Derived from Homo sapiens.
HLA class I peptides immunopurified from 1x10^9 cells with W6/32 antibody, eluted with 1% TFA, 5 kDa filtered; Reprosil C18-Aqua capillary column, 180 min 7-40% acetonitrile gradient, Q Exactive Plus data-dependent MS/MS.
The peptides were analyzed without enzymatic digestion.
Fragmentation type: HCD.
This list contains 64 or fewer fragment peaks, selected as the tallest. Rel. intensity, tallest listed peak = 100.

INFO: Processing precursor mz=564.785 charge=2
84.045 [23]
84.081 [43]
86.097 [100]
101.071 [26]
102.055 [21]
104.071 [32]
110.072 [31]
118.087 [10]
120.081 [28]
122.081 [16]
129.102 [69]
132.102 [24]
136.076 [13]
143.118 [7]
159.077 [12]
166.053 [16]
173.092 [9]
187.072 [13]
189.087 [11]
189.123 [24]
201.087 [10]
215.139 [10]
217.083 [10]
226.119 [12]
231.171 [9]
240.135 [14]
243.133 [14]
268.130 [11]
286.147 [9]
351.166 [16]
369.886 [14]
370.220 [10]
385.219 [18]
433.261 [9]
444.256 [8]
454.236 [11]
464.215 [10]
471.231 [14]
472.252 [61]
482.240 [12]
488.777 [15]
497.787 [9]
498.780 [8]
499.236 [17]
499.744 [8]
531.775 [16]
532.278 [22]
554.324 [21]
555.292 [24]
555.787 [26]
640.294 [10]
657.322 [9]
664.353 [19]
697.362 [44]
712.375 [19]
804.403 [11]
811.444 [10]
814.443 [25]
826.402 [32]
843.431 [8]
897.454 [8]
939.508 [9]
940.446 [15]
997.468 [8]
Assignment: REVSPQENGL (99%)
Chemical formula: C46H77N15O18
Matched intensity: 40%
Bonds covered: 7 of 9
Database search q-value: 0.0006
Source protein: Transcription factor TFIIIB component B'' homolog (BDP1, A6H8Y1)
Taxon: Homo sapiens
Observed mass: 1127.555 Da
Order not shown by the fragments: R1-E2, P5-Q6
Identified fragments:
y1: 132.102
y2: 189.123
y6: 657.322
b2: 286.147
b3: 385.219
b4: 472.252
b6: 697.362
b7: 826.402
b8: 940.446
b9: 997.468
b9(2+): 499.236
y6-NH3: 640.294
b4-H2O: 454.236
a4: 444.256
prec-H2O(2+): 555.787
imm(E-H2O): 84.045
imm(L/I): 86.097
imm(Q): 101.071
imm(E): 102.055